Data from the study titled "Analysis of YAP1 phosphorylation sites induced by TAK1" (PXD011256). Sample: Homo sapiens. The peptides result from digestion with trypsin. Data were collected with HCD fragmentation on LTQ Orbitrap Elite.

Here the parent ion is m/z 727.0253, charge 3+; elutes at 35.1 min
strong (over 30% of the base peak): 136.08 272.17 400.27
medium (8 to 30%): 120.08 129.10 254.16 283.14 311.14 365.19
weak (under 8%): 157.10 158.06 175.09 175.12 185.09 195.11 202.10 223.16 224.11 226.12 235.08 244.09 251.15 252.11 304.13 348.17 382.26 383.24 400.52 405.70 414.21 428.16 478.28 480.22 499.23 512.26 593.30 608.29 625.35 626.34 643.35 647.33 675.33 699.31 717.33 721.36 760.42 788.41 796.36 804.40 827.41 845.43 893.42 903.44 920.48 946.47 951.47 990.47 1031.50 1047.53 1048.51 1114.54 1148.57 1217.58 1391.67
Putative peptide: YFLNHIDQTTTW[+15.9949]QDPRK 90%
PTMs: oxidation on W12
Mass error: +2.1 ppm
Explained intensity: 74%
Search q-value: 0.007
Source protein: Transcriptional coactivator YAP1 (YAP1, P46937)
Position in protein: 188-204
Residues the ladder does not order: Y1-F2, L3-H5, Q13-D14, P15-K17
Assigned peaks: 120.08 imm. F, 129.10 y1-H2O, 136.08 imm. Y, 223.16 internal-HI-CO, 224.11 internal-NH-CO, 244.09 internal-DQ, 251.15 internal-HI, 252.11 internal-NH, 254.16 internal-PR, 283.14 a2, 304.13 internal-TW[+15.9949], 311.14 b2, 365.19 internal-LNH, 382.26 y3-H2O, 383.24 y3-NH3, 400.27 y3, 414.21 y6-H2O^2, 478.28 internal-LNHI, 480.22 internal-NHID, 512.26 internal-FLNH, 608.29 b10-H2O^2, 625.35 y5-H2O, 643.35 y5, 647.33 a5, 675.33 b5, 760.42 a6, 788.41 b6, 827.41 y6-H2O, 845.43 y6, 903.44 b7, 946.47 y7, 1031.50 b8, 1047.53 y8, 1114.54 b9-H2O, 1148.57 y9, 1391.67 y11